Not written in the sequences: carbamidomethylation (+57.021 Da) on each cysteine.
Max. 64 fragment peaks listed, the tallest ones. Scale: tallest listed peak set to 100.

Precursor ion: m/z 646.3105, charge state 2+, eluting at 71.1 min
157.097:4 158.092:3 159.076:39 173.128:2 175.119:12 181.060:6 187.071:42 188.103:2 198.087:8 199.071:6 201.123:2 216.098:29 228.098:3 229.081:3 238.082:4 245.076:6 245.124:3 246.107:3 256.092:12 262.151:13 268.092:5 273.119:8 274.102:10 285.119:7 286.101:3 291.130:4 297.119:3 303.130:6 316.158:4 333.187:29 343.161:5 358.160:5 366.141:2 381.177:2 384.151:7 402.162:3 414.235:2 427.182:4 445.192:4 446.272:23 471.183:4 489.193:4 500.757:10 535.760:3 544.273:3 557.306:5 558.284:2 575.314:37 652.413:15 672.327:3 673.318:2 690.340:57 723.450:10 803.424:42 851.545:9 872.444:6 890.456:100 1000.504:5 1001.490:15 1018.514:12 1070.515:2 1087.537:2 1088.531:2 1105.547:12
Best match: DASQSLDEIASR 0.99
Modifications: none
Calculated mass: 1290.6052 Da
Intensity explained: 85%
Cleavages seen: 10 of 11
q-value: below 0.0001
From protein: Transcriptional regulator, AsnC family (SPO2631, Q5LQ65)
Location: 19-30
Protein's organism: Ruegeria pomeroyi
Stretches of unproven order: D1-A2
Fragment assignments: 158.092 = y1-NH3 | 159.076 = a2 | 173.128 = int(SL-CO) | 175.119 = y1 | 187.071 = b2 | 188.103 = int(SQ-CO) | 198.087 = int(SQ-H2O) | 201.123 = int(SL) | 216.098 = int(SQ) | 245.076 = int(DE) | 245.124 = y2-NH3 | 246.107 = a3 | 256.092 = b3-H2O | 262.151 = y2 | 274.102 = b3 | 285.119 = int(SQS-H2O) | 303.130 = int(SQS) | 316.158 = y3-NH3 | 333.187 = y3 | 358.160 = int(LDE) | 384.151 = b4-H2O | 402.162 = b4 | 445.192 = int(SLDE) | 446.272 = y4 | 471.183 = b5-H2O | 489.193 = b5 | 500.757 = y9-H2O^2 | 544.273 = y10-H2O^2 | 557.306 = y5-H2O | 558.284 = y5-NH3 | 575.314 = y5 | 672.327 = y6-H2O | 673.318 = y6-NH3 | 690.340 = y6 | 803.424 = y7 | 872.444 = y8-H2O | 890.456 = y8 | 1000.504 = y9-H2O | 1001.490 = y9-NH3 | 1018.514 = y9 | 1087.537 = y10-H2O | 1105.547 = y10

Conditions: Species listed for the study: Alteromonas macleodii and Ruegeria pomeroyi DSS-3. Sample conditions: strain: DSS-3; material: cells; medium: acetate. The digest was prepared with trypsin. Instrument: Orbitrap Fusion.